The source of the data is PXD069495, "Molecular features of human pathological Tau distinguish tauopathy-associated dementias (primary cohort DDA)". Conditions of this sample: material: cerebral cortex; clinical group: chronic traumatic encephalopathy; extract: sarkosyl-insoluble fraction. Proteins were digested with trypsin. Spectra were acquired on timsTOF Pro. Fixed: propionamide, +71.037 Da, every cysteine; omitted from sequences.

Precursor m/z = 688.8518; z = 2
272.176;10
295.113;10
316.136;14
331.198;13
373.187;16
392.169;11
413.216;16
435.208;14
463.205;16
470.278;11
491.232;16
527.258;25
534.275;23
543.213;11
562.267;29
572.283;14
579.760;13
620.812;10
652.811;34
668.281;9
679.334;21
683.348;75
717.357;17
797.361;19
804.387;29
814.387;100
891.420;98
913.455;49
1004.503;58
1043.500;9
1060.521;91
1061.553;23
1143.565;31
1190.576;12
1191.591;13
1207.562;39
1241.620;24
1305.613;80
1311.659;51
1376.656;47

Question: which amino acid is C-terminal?
K, lysine.

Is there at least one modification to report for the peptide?
None.

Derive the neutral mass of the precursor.
That works out to 1375.689 Da: (m/z − 1.00728) × 2.

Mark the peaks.
ion	m/z
y3	331.198
y6	717.357
y7	804.387
y8	891.420
y9	1004.503
y10	1190.576
b3	373.187

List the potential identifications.
- SVWLSSWAESPK	99%

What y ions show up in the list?
y3, y6, y7, y8, y9 and y10.